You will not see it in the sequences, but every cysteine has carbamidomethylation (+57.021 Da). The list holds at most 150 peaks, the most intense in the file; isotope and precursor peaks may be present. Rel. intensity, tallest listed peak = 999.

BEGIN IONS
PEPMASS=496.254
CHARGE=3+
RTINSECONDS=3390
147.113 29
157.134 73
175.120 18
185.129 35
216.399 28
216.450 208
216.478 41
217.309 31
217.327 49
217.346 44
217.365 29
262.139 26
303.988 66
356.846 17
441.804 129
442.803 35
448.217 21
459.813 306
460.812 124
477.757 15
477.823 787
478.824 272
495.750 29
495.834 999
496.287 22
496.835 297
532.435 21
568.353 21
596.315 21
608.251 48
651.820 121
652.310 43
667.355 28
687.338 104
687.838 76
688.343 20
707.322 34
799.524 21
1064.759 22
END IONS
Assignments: 147.113: y_1 | 262.139: y_2 | 448.217: y_3 | 608.251: y_4 | 707.322: y_5 | 651.820: y_10^2 | 687.338: y_11^2 | 185.129: b_2 | 568.353: b_5 | 157.134: a_2 | 687.838: y_11^2 M+1 | 688.343: y_11^2 M+2
Potential peptides:
* LALRNPDVCWDK [very high, 99%]
PTMs: only the fixed ones | Bonds covered: 8 of 11 | Taxon: Danio rerio | Observed mass: 1485.740 Da | Stretches of unproven order: L3-N5, P6-D7

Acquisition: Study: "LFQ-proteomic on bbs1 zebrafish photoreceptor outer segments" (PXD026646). Organism of origin: Danio rerio. Proteolysis: trypsin. Fragment spectra were generated by HCD and measured on Q Exactive HF.